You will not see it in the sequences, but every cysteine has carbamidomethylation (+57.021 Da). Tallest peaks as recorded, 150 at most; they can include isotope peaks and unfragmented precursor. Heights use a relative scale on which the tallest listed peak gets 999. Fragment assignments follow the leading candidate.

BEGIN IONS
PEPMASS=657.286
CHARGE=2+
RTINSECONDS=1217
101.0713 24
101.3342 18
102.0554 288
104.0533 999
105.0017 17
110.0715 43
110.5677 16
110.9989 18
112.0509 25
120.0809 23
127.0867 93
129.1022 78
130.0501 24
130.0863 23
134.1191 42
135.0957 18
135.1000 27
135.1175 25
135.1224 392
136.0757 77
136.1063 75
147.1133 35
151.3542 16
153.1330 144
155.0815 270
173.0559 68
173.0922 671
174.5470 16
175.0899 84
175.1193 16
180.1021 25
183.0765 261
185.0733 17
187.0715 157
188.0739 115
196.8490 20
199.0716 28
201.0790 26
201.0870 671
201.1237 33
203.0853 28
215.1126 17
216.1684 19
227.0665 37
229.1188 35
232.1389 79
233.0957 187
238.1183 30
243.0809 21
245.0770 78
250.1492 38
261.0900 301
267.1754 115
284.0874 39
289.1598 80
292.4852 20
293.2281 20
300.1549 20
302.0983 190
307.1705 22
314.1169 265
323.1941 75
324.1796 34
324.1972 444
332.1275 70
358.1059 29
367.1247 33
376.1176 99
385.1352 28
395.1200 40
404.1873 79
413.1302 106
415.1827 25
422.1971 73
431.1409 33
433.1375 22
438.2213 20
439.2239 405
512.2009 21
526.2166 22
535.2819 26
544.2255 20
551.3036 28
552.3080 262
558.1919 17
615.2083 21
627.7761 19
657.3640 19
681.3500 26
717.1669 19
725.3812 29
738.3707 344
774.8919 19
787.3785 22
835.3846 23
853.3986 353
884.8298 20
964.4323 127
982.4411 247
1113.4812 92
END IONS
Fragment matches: 153.1330 [y1] | 267.1754 [y2] | 324.1972 [y3] | 439.2239 [y4] | 552.3080 [y5] | 681.3500 [y6] | 738.3707 [y7] | 853.3986 [y8] | 982.4411 [y9] | 1113.4812 [y10] | 201.0870 [b2] | 332.1275 [b3] | 135.1224 [y1-H2O] | 136.1063 [y1-NH3] | 250.1492 [y2-NH3] | 307.1705 [y3-NH3] | 422.1971 [y4-NH3] | 535.2819 [y5-NH3] | 835.3846 [y8-H2O] | 964.4323 [y9-H2O] | 183.0765 [b2-H2O] | 314.1169 [b3-H2O] | 558.1919 [b5-H2O] | 615.2083 [b6-H2O] | 102.0554 [a1] | 173.0922 [a2] | 173.0559 [int DG] | 175.0899 [int AM-CO] | 187.0715 [int GE] | 201.1237 [int ID-CO] | 203.0853 [int AM] | 227.0665 [int ED-H2O] | 229.1188 [int ID] | 233.0957 [int ME-CO] | 243.0809 [int ME-H2O] | 245.0770 [int ED] | 261.0900 [int ME] | 284.0874 [int EDG-H2O] | 300.1549 [int GEI] | 302.0983 [int EDG] | 358.1059 [int MED-H2O] | 376.1176 [int MED] | 415.1827 [int DGEI] | 431.1409 [int EDGE] | 433.1375 [int MEDG] | 104.0533 [immonium M]
Putative peptide: EAMEDGEIDGNK[+6.0201] (confidence 99%)
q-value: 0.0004 | Protein match: Nucleolin (Ncl, P09405) | Taxon: Mus musculus | Precursor neutral mass: 1312.557 Da | Order not fixed by the main ion series: E1-A2

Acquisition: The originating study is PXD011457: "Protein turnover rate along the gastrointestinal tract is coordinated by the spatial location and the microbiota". Taxonomy: Mus musculus. Sample details: treatment: germ-free. For digestion, trypsin was used. Method used for fragmentation: HCD.